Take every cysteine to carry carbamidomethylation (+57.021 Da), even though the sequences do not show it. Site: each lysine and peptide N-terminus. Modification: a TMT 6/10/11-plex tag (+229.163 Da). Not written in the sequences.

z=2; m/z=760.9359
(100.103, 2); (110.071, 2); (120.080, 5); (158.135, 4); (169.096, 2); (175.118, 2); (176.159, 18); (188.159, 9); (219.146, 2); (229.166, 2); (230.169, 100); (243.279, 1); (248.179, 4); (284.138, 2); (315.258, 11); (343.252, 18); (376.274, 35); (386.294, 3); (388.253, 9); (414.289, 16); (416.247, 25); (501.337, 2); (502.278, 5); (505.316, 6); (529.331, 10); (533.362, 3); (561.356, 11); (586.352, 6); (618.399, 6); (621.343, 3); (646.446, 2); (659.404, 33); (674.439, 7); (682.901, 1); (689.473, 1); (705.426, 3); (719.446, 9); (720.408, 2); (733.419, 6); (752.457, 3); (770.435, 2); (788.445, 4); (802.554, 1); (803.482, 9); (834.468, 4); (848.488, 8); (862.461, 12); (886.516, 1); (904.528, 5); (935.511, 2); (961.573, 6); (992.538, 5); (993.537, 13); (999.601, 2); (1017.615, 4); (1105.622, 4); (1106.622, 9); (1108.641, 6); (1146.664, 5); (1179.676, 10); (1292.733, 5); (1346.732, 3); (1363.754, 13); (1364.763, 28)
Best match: WLGFEPWK (prob. 99%)
Modifications: only the fixed ones | Formula: C71[13C]8H111N13[15N]2O15 | Bond coverage: 6 of 7 | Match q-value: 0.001 | From protein: Probable glutamine--tRNA ligase (NEMVEDRAFT_v1g167786, A7S8N2) | Position in protein: 324-331
Peak assignments: {"120.080": "imm. F", "230.169": "whole tag", "376.274": "y1", "388.253": "a1", "416.247": "b1", "501.337": "a2", "529.331": "b2", "586.352": "b3", "659.404": "y3", "705.426": "a4", "733.419": "b4", "770.435": "y4-H2O", "788.445": "y4", "834.468": "a5", "862.461": "b5", "935.511": "y5", "992.538": "y6", "1105.622": "y7"}

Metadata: The sample was obtained from Nematostella vectensis. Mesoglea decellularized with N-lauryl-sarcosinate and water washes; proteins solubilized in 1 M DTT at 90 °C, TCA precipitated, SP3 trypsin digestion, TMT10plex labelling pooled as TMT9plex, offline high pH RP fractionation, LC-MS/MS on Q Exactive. Conditions of this sample: material: decellularized mesoglea (extracellular matrix). enzyme=trypsin. Data were collected on Q Exactive.